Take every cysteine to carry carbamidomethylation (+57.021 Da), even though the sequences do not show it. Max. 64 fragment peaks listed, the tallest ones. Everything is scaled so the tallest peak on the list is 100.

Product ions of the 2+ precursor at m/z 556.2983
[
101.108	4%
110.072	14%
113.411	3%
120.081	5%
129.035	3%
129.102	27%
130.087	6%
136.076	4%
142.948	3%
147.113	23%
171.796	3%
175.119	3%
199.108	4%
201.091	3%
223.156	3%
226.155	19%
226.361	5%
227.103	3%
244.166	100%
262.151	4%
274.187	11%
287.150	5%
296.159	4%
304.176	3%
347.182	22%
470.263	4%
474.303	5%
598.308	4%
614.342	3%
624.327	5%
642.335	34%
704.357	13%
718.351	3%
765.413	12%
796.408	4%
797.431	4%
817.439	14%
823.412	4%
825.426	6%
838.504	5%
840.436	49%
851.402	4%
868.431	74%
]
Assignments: y1 147.11, y2 244.17, y4 470.26, y7 765.41, b2 347.18, b5 642.34, b7 868.43, y1-H2O 129.10, y1-NH3 130.09, y2-H2O 226.16, b5-H2O 624.33, b7-NH3 851.40, a5 614.34, a7 840.44, PT internal 199.11, PE internal 227.10, PPT internal 296.16, imm(K) 101.11, imm(F) 120.08
Peptide call: (carb)-FRPPTPEPK (likely, 80%)
Neutral mass: 1110.582 Da

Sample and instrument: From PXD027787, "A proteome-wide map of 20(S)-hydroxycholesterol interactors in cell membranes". The specimen is from Mus musculus. Sample conditions: strain: NIH3T3; material: cell lysate; extract: biotinylated 20(S)-hydroxycholesterol probe pulldown. enzyme=trypsin. The data were collected using HCD fragmentation.